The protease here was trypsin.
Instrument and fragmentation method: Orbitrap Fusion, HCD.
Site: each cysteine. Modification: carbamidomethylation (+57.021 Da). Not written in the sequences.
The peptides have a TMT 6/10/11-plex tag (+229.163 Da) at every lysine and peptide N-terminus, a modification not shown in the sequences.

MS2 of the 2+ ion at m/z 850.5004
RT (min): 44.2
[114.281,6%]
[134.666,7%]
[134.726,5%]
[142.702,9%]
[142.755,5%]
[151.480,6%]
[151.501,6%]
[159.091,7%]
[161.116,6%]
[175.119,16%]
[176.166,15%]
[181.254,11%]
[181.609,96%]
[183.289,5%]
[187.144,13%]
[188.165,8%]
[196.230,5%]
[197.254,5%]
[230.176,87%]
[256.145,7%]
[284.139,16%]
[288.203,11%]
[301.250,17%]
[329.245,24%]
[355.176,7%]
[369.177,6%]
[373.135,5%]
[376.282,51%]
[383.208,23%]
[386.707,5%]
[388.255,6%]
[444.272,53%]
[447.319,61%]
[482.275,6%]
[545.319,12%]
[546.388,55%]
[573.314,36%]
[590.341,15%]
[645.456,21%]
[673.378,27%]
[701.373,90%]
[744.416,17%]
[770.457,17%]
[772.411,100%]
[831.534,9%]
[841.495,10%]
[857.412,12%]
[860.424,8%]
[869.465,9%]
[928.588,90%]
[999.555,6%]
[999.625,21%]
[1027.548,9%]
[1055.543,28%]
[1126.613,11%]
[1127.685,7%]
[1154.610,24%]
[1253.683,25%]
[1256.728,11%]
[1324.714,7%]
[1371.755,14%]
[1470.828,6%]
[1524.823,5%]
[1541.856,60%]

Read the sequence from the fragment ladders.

The neutral mass calculated from the precursor m/z 850.5004 and charge 2+ is 1698.986 Da.

y ladder, read from the C-terminal end, beginning with water plus a proton (19.018):
y1 376.282: +357.264 = K(+229.16)
y2 447.319: +71.037 = A
y3 546.388: +99.069 = V
y4 645.456: +99.068 = V
y5 831.534: +186.078 = W
y6 928.588: +97.054 = P
y7 999.625: +71.037 = A
y8 1127.685: +128.060 = Q
y9 1256.728: +129.043 = E
y10 1371.755: +115.027 = D
The last y ion falls 328.24 short of MH+, which corresponds to V with the terminal +229.16

b series, reading in from the N-terminus, initial value a proton (1.007):
b1 329.245: +328.238 = V with the terminal +229.16
b2 444.272: +115.027 = D
b3 573.314: +129.042 = E
b4 701.373: +128.059 = Q
b5 772.411: +71.038 = A
b6 869.465: +97.054 = P
b7 1055.543: +186.078 = W
b8 1154.610: +99.067 = V
b9 1253.683: +99.073 = V
b10 1324.714: +71.031 = A
How far from the last b ion to MH+ minus water? 357.27 = K(+229.16)

The assignment is VDEQAPWVVAK, and calculation gives its mass as 1698.971 Da.

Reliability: almost certain
Peak identities: b5 = 772.411 | b4 = 701.373 | y6 = 928.588 | y2 = 447.319 | y3 = 546.388 | b2 = 444.272 | y1 = 376.282 | b3 = 573.314 | b7 = 1055.543 | a4 = 673.378 | b9 = 1253.683 | b8 = 1154.610 | b1 = 329.245 | y7 = 999.625 | y4 = 645.456 | a1 = 301.250 | a5 = 744.416 | int(PW) = 284.139 | y10 = 1371.755 | a3 = 545.319 | y9 = 1256.728 | a8 = 1126.613 | precursor-H2O 2+ = 841.495 | y5 = 831.534 | a7 = 1027.548 | b6 = 869.465 | int(PW-CO) = 256.145 | imm W = 159.091 | y8 = 1127.685 | b10 = 1324.714 | int(DEQ) = 373.135